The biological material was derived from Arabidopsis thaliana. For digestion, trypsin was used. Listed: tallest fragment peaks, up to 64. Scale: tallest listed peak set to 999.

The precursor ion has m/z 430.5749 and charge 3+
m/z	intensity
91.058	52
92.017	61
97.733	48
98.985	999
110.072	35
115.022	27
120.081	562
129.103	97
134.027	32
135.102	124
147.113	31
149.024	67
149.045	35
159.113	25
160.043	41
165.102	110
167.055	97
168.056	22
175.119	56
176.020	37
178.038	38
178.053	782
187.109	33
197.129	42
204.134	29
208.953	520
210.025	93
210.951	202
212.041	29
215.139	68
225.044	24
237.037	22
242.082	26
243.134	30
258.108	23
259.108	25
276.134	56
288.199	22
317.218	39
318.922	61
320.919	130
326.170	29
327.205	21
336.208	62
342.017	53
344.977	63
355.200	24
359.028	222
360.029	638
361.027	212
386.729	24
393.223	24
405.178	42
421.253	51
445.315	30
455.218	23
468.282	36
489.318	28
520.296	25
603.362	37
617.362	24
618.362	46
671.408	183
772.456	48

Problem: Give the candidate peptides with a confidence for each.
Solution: FQELTPEKLGK
Probability: 99%

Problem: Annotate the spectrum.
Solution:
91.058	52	unknown
92.017	61	unknown
97.733	48	unknown
98.985	999	unknown
110.072	35	unknown
115.022	27	unknown
120.081	562	imm. F
129.103	97	y1-H2O
134.027	32	unknown
135.102	124	unknown
147.113	31	y1
149.024	67	unknown
149.045	35	unknown
159.113	25	y3(2+)
160.043	41	unknown
165.102	110	unknown
167.055	97	unknown
168.056	22	unknown
175.119	56	unknown
176.020	37	unknown
178.038	38	unknown
178.053	782	unknown
187.109	33	y2-NH3
197.129	42	unknown
204.134	29	y2
208.953	520	unknown
210.025	93	unknown
210.951	202	unknown
212.041	29	unknown
215.139	68	unknown
225.044	24	unknown
237.037	22	unknown
242.082	26	unknown
243.134	30	unknown
258.108	23	unknown
259.108	25	b2-NH3
276.134	56	b2
288.199	22	unknown
317.218	39	y3
318.922	61	unknown
320.919	130	unknown
326.170	29	unknown
327.205	21	y6-H2O(2+)
336.208	62	y6(2+)
342.017	53	unknown
344.977	63	unknown
355.200	24	unknown
359.028	222	unknown
360.029	638	unknown
361.027	212	unknown
386.729	24	y7(2+)
393.223	24	unknown
405.178	42	b3
421.253	51	unknown
445.315	30	y4
455.218	23	unknown
468.282	36	unknown
489.318	28	unknown
520.296	25	unknown
603.362	37	unknown
617.362	24	unknown
618.362	46	unknown
671.408	183	y6
772.456	48	y7

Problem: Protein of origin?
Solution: T-complex protein 1 subunit epsilon (CCT5, O04450), residues 341 to 351; it is shared, with other genes numbering 1.

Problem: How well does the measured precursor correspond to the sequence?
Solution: Since the calculated m/z is 430.5748, the error works out to +0.1 ppm.

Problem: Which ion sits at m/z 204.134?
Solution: At m/z 204.134: y2, corresponding to the last 2 residues (GK), charge 1+.